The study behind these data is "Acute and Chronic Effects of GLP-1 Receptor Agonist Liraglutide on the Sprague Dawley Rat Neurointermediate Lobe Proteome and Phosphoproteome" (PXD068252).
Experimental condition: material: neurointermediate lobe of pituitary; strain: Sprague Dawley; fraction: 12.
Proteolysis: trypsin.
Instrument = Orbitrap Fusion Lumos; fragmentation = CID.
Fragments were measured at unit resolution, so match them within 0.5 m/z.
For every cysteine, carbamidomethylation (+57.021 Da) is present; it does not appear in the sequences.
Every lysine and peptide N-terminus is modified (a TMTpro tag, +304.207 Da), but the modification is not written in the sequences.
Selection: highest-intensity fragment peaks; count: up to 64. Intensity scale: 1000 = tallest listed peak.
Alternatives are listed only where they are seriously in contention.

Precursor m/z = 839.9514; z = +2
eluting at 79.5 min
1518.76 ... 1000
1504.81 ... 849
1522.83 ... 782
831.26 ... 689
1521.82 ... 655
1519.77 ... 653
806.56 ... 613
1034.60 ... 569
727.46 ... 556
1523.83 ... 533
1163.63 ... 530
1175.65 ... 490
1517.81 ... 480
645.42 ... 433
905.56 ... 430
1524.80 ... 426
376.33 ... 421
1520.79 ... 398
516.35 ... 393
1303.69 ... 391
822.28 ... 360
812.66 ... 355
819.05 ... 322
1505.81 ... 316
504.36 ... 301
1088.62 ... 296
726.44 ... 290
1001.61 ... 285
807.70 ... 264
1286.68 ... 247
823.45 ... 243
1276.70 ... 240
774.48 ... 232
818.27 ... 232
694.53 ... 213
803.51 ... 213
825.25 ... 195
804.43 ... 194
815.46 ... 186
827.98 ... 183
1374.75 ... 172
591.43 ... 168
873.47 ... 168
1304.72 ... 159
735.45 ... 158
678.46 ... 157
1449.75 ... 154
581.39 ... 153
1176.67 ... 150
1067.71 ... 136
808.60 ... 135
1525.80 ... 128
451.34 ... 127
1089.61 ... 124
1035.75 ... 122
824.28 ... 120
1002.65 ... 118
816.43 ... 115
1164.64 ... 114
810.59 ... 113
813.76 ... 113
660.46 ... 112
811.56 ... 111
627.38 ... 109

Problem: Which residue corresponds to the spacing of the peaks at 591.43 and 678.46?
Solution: Taking the difference yields 87.03, in agreement with serine (S), residue mass 87.03.

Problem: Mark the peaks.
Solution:
516.35: y4
645.42: y5
774.48: y6
873.47: y7
1001.61: y9
1088.62: y10
1175.65: y11
1303.69: y12
376.33: b1
504.36: b2
591.43: b3
678.46: b4
735.45: b5
806.56: b6
905.56: b7
1034.60: b8
1163.63: b9
1276.70: b10
1504.81: b12
627.38: y5-H2O
1286.68: y12-NH3
660.46: b4-H2O
831.26: precursor-H2O++
807.70: b6 M+1
1002.65: y9 M+1
1035.75: b8 M+1
1089.61: y10 M+1
1164.64: b9 M+1
1176.67: y11 M+1
1304.72: y12 M+1
1505.81: b12 M+1

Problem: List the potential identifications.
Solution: AQSSGAVEEILDR, probability 99%

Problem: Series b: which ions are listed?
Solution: b1, b2, b3, b4, b5, b6, b7, b8, b9, b10 and b12.

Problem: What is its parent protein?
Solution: BET1-like protein (Bet1l, A6HXK9), residues 7 to 19.

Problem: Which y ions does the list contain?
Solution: y4, y5, y6, y7, y9, y10, y11 and y12.